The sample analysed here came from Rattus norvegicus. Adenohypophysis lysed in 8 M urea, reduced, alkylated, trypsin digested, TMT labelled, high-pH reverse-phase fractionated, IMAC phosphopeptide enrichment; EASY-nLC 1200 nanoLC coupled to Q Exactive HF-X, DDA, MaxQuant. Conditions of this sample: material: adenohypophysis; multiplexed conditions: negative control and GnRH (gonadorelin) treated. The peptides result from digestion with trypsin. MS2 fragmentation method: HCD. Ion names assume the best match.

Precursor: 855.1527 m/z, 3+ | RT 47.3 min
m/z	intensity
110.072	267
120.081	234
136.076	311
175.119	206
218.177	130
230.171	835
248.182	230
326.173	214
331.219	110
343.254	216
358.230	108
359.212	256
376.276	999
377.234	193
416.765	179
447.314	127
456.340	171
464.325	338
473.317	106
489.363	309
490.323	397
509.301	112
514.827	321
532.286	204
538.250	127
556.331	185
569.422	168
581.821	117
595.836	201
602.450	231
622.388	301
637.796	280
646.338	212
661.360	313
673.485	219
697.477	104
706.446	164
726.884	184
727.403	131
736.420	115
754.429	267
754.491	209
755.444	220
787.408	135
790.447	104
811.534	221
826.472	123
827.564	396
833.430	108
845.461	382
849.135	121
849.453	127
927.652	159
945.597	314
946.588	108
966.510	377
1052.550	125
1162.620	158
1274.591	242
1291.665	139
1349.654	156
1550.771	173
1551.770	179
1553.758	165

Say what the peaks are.
- 376.276: y1
- 230.171: whole tag
- 966.510: b7
- 945.597: y7
- 489.363: y2
- 754.429: b5
- 602.450: y3
- 673.485: y4
- 326.173: int PVE
- 556.331: b3
- 1162.620: b9
- 1291.665: b10
- 538.250: int PDPVE
- 849.135: p-H2O+++
- 736.420: b5-H2O
- 358.230: b1

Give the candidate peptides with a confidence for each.
* [+229.1629]-QPTPTPDPVEVEVGNTALLK[+229.1629], 99%

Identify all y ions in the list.
y1, y2, y3, y4 and y7.